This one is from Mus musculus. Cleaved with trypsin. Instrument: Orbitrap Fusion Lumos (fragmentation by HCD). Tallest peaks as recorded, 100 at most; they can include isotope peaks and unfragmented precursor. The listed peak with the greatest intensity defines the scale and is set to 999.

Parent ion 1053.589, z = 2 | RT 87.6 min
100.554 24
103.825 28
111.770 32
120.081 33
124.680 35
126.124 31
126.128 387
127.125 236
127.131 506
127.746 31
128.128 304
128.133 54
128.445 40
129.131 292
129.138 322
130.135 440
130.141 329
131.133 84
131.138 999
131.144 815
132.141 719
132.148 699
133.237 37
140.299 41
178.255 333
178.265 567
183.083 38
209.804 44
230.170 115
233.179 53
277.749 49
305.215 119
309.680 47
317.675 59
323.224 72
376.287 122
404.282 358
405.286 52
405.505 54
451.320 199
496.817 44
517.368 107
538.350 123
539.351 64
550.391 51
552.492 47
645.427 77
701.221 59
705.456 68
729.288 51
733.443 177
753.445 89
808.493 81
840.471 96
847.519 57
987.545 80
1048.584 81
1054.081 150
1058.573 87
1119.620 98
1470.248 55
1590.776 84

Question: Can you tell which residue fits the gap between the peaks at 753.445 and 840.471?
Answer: Gap of 87.026 observed, consistent with residue mass 87.032 for serine (S).

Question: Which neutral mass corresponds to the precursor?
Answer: The neutral mass is 2105.163 Da, from (m/z − 1.00728) × 2.

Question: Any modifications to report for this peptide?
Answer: Yes, it carries a TMTpro tag on the N-terminus and a TMTpro tag on K14.

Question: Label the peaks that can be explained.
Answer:
* 451.320 = y(1)+
* 538.350 = y(2)+
* 753.445 = y(4)+
* 840.471 = y(5)+
* 987.545 = y(6)+
* 1058.573 = y(7)+
* 404.282 = b(1)+
* 517.368 = b(2)+
* 733.443 = b(4)+
* 1048.584 = b(7)+
* 1119.620 = b(8)+
* 376.287 = a(1)+
* 120.081 = immonium F
* 305.215 = cleaved tag
* 126.124 = reporter ion
* 126.128 = reporter ion
* 127.125 = reporter ion
* 127.131 = reporter ion
* 128.128 = reporter ion
* 128.133 = reporter ion
* 129.131 = reporter ion
* 129.138 = reporter ion
* 130.135 = reporter ion
* 130.141 = reporter ion
* 131.133 = reporter ion
* 131.138 = reporter ion
* 131.144 = reporter ion
* 132.141 = reporter ion
* 132.148 = reporter ion
* 405.286 = b(1)+ M+1
* 539.351 = y(2)+ M+1

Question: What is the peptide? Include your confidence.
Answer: [+304.2071]-VISELSDAFSSQSK[+304.2071], very high, 99%

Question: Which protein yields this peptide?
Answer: Sorbin and SH3 domain containing 1 (Sorbs1, A0A5F8MPJ2), residues 1002 to 1015.

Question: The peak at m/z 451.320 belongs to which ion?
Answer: m/z 451.320 represents y(1)+, namely the last residue (K), charge 1+.